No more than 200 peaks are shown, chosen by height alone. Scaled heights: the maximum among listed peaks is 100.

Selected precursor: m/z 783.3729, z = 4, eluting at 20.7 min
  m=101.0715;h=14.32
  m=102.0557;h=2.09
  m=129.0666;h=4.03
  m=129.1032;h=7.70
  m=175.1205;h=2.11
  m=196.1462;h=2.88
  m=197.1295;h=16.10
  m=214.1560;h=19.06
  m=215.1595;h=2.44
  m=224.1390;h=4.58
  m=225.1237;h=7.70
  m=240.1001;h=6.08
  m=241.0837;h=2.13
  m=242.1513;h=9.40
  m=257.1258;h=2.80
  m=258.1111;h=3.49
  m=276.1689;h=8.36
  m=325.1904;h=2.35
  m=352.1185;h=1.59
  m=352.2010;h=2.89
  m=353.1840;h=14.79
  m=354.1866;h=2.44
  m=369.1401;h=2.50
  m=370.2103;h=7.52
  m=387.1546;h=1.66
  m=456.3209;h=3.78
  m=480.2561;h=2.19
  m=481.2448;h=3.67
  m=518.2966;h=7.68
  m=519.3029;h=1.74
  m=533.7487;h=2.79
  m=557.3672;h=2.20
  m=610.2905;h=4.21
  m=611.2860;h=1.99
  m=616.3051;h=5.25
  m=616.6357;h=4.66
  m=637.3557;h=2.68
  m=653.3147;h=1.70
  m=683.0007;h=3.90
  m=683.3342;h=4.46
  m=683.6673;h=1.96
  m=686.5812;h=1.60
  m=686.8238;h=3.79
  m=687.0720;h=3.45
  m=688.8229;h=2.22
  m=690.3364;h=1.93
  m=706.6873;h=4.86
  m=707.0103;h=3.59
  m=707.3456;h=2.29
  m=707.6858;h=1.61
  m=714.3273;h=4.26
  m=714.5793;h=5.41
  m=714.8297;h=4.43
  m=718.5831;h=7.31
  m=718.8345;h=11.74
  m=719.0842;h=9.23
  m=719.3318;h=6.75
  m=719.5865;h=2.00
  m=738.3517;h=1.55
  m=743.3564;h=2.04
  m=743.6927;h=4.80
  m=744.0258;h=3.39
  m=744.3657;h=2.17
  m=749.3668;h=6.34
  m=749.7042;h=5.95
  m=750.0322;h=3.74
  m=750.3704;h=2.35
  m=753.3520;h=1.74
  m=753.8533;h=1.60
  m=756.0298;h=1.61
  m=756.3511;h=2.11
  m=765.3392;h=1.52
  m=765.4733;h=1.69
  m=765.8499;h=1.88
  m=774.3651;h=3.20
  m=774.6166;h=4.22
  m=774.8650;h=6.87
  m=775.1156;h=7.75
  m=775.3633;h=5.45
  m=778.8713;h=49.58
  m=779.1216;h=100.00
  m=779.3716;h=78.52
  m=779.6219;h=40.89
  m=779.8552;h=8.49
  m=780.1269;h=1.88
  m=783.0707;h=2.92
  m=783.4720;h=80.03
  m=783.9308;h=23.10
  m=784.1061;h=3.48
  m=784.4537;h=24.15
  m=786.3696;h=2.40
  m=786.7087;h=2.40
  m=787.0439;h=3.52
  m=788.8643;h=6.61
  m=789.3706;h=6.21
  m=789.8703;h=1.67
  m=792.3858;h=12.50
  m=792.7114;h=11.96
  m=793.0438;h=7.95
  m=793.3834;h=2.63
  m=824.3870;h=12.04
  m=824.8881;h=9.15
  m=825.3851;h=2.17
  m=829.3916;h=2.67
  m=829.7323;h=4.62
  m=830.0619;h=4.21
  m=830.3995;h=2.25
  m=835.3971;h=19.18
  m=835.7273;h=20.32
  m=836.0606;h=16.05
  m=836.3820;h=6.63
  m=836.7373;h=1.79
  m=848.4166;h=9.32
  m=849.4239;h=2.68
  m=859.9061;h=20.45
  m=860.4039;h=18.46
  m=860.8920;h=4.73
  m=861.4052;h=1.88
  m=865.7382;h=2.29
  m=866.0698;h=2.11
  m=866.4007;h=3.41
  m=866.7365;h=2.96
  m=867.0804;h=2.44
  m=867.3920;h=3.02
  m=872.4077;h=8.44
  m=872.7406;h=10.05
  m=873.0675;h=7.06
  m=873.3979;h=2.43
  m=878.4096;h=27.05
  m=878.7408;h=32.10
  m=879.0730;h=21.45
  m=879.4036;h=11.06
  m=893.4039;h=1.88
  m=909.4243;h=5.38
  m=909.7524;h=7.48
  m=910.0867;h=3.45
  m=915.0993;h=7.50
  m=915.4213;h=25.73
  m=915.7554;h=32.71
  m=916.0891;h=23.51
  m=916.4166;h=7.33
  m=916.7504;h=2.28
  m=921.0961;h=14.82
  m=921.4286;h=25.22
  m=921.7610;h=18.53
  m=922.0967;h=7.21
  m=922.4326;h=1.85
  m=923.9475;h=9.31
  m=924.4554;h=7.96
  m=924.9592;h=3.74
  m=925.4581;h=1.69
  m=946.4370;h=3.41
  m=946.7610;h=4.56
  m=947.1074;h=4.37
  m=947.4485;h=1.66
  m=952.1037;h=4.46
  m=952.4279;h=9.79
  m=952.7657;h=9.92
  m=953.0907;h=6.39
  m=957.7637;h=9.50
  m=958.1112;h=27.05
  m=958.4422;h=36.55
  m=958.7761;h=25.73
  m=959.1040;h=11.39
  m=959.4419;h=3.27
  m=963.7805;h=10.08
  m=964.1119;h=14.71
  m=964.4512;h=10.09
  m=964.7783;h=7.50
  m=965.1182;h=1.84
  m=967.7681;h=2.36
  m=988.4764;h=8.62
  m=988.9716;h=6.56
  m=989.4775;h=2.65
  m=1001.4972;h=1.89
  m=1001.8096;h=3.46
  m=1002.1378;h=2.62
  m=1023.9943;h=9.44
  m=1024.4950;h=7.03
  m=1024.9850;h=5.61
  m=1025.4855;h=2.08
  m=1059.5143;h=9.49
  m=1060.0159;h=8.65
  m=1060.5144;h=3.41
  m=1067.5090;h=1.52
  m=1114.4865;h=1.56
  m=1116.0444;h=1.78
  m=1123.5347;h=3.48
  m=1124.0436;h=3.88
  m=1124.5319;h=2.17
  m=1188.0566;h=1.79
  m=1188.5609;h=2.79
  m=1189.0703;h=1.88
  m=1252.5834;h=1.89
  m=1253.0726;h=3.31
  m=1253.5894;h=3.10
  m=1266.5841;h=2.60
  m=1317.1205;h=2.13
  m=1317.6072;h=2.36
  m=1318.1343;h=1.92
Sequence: QLQQEEEQAAEKAAAEREQDGTGDLETR (near certain, 99%)
Chemical formula: C125H204N40O54 | Theoretical neutral mass: 3129.4447 Da | Intensity explained: 59% | Species: Acididesulfobacillus acetoxydans | Observed mass: 3129.462 Da | Residues whose order the peaks leave open: Q1-L2, R17-D20, G21-T22, G23-D24
Peaks accounted for: 779.1216 is precursor-NH3 4+, 779.3716 is precursor-NH3 4+ M+1, 778.8713 is precursor-H2O 4+, 779.6219 is precursor-NH3 4+ M+2, 878.7408 is y24 3+ M+1, 878.4096 is y24 3+, 921.4286 is y25 3+ M+1, 879.0730 is y24 3+ M+2, 859.9061 is y16 2+, 835.7273 is y23 3+ M+1, 835.3971 is y23 3+, 214.1560 is a2, 921.7610 is y25 3+ M+2, 860.4039 is y16 2+ M+1, 836.0606 is y23 3+ M+2, 921.0961 is y25 3+, 353.1840 is b3-NH3, 964.1119 is y26 3+ M+1, 101.0715 is a1, 792.3858 is y22 3+, 824.3870 is y15 2+, 879.4036 is y24 3+ M+3, 964.4512 is y26 3+ M+2, 963.7805 is y26 3+, 952.7657 is b26 3+ M+1, 952.4279 is b26 3+, 1059.5143 is y20 2+, 1023.9943 is y19 2+, 242.1513 is b2, 848.4166 is y8, 923.9475 is y17 2+, 824.8881 is y15 2+ M+1, 1060.0159 is y20 2+ M+1, 988.4764 is y18 2+, 779.8552 is y14-H2O 2+, 276.1689 is y2, 924.4554 is y17 2+ M+1, 225.1237 is b2-NH3, 518.2966 is y4, 370.2103 is b3, 964.7783 is y26 3+ M+3, 909.7524 is b25 3+ M+1, 922.0967 is y25 3+ M+3, 1024.4950 is y19 2+ M+1, 788.8643 is y14 2+, 988.9716 is y18 2+ M+1, 749.3668 is y21 3+, 789.3706 is y14 2+ M+1, 240.1001 is int QE-H2O, 749.7042 is y21 3+ M+1, 909.4243 is b25 3+, 616.3051 is y17 3+, 706.6873 is y20 3+, 616.6357 is y17 3+ M+1, 224.1390 is b2-H2O, 683.3342 is y19 3+ M+1, 610.2905 is b5-NH3, 683.0007 is y19 3+, 1124.0436 is y21 2+ M+1, 750.0322 is y21 3+ M+2, 924.9592 is y17 2+ M+2, 481.2448 is b4-NH3, 258.1111 is int QE, 1123.5347 is y21 2+, 910.0867 is b25 3+ M+2, 1060.5144 is y20 2+ M+2, 774.3651 is y7-NH3, 867.3920 is b7-H2O, 352.2010 is b3-H2O, 257.1258 is int QQ, 1188.5609 is y22 2+ M+1, 849.4239 is y8 M+1, 989.4775 is y18 2+ M+2, 1266.5841 is b11-H2O, 369.1401 is int QEE-H2O, 215.1595 is a2 M+1, 354.1866 is b3-NH3 M+1, 750.3704 is y21 3+ M+3, 688.8229 is y12 2+, 480.2561 is b4-H2O, 825.3851 is y15 2+ M+2, 1317.1205 is y24 2+, 175.1205 is y1, 756.3511 is b6, 102.0557 is imm E, 683.6673 is y19 3+ M+2, 690.3364 is y6, 1252.5834 is y23 2+, 1189.0703 is y22 2+ M+2, 1188.0566 is y22 2+, 519.3029 is y4 M+1, 753.3520 is y13 2+, 925.4581 is y17 2+ M+3, 789.8703 is y14 2+ M+2, 387.1546 is int QEE, 753.8533 is y13 2+ M+1, 738.3517 is b6-H2O

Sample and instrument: This sample is of Acididesulfobacillus acetoxydans origin. Proteins were digested with trypsin. Peptides were fragmented with HCD and the spectra were recorded on Orbitrap Exploris 480.